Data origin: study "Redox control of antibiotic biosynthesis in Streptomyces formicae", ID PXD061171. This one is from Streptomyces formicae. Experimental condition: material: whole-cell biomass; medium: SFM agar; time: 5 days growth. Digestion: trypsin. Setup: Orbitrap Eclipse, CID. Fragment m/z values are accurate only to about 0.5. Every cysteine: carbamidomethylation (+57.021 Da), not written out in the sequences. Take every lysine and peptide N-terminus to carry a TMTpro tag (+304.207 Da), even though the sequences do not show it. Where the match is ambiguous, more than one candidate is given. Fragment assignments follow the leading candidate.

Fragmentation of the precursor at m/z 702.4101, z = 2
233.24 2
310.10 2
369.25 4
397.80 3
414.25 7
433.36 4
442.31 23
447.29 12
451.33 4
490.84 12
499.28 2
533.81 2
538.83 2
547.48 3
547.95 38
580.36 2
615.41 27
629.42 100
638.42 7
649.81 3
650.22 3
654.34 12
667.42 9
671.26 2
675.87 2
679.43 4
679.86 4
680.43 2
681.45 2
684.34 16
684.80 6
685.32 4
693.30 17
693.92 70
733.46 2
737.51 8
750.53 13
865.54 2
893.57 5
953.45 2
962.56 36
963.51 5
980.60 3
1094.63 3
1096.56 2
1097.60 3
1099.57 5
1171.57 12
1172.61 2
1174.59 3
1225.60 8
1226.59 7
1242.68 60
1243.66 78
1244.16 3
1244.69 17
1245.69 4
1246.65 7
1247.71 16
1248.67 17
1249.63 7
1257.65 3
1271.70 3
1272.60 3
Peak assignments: 451.33 (y_1 +K) | 580.36 (y_2 +E) | 750.53 (y_4 +GL) | 865.54 (y_5 +D) | 962.56 (y_6 +P) | 442.31 (b_1 +H) | 654.34 (b_3 +PD) | 953.45 (b_6 +GLE) | 733.46 (y_4-17) | 414.25 (a_1) | 963.51 (y_6 M+1)
Best hit: HPDGLEK - firm
Modifications: only the fixed ones
Molecular formula: C50[13C]14H104N12[15N]4O18
Calculated mass: 1402.8066 Da
Mass error: -0.6 ppm
Explained intensity: 14%
Bonds covered: 5 of 6
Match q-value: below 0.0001
Protein's organism: Streptomyces formicae
Observed mass: 1402.806 Da